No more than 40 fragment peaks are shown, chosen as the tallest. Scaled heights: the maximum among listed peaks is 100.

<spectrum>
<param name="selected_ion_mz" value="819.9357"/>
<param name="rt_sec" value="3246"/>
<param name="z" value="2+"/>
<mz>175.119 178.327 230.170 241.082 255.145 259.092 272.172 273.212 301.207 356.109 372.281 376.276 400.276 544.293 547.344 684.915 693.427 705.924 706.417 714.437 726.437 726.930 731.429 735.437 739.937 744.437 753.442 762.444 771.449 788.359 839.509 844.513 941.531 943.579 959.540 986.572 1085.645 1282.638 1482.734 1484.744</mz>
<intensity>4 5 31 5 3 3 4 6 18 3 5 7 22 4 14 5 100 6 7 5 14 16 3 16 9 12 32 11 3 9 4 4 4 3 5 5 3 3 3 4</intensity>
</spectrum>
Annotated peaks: 376.276 is y1+ | 544.293 is b3+ | 230.170 is tag ion
Sequence: [TMT6plex]-QGESIQLEC[Methylthio]K[TMT6plex]
Assignment confidence: about even
Observed mass: 1637.857 Da

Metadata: The sample derives from Mus musculus. Sample details: strain: C57BL/6J; material: quadriceps muscle; extract: TiO2 phosphopeptide enrichment (acetyl-lysine flow-through); sex: male; mixed groups: young, aged, aged + Corylin, pooled reference. The peptides result from digestion with trypsin. Instrument: Orbitrap Fusion Lumos.